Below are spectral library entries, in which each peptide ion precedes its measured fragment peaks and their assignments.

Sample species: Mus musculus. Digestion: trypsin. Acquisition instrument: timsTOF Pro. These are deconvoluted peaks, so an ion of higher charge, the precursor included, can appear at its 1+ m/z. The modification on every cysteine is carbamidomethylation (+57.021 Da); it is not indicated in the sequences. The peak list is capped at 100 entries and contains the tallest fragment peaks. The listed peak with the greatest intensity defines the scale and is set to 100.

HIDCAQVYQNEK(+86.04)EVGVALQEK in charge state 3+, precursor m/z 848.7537
2936.864 / 4
2543.473 / 9
2526.227 / 14
2524.140 / 5
2459.034 / 4
2376.239 / 4
2271.045 / 3
2028.933 / 10
1956.934 / 9 "b16"
1929.918 / 3
1858.868 / 3
1800.817 / 14 "b14"
1703.837 / 7 "y14-NH3"
1701.754 / 48 "b13"
1699.897 / 22
1698.776 / 32
1696.246 / 9
1694.772 / 49
1686.718 / 5
1676.756 / 14
1665.753 / 4
1643.713 / 4
1637.743 / 8
1589.741 / 3
1572.714 / 23 "b12"
1557.815 / 5 "y13"
1554.692 / 10 "b12-H2O"
1537.683 / 4
1429.756 / 9 "y12"
1416.568 / 3
1375.616 / 6
1358.599 / 2
1358.585 / 16 "b11"
1315.710 / 6 "y11"
1231.528 / 5
1229.536 / 4 "b10"
1189.684 / 3
1186.658 / 11 "y10"
1176.327 / 3
1115.502 / 28 "b9"
1071.510 / 6
1014.478 / 7 "b17^2"
988.440 / 18
987.430 / 10 "b8"
975.502 / 2
972.535 / 34 "y9"
970.943 / 2
970.415 / 2 "b8-NH3"
931.429 / 3
921.915 / 4
920.924 / 4 "b15-NH3^2"
902.414 / 3
892.404 / 5 "b14-NH3^2"
878.384 / 11
860.941 / 6 "y14^2"
843.495 / 52 "y8"
842.862 / 5 "b13-NH3^2"
840.875 / 5
831.394 / 4
824.370 / 83 "b7"
797.868 / 4
780.921 / 5
765.364 / 4
749.352 / 4
744.425 / 100 "y7"
733.309 / 4
732.328 / 4
728.323 / 3
725.301 / 26 "b6"
687.404 / 9 "y6"
677.849 / 2
674.741 / 3
674.268 / 2
671.276 / 4 "b11-NH3^2"
661.800 / 2
658.361 / 6 "y11^2"
628.307 / 3
615.782 / 4
615.268 / 6 "b10^2"
601.130 / 2
597.244 / 8 "b5"
592.760 / 3
588.335 / 49 "y5"
586.284 / 3 "int QNEK(+86.04)"
584.302 / 3
569.258 / 3
540.745 / 2
535.215 / 6 "int YQNE"
517.295 / 14 "y4"
503.238 / 2
495.183 / 2
474.229 / 2
458.221 / 2 "int NEK(+86.04)"
443.244 / 2
413.190 / 2
404.220 / 7 "y3"
394.157 / 2
372.150 / 3 "int QNE"
292.128 / 5 "int YQ"
276.157 / 5 "y2"
Confidence: very likely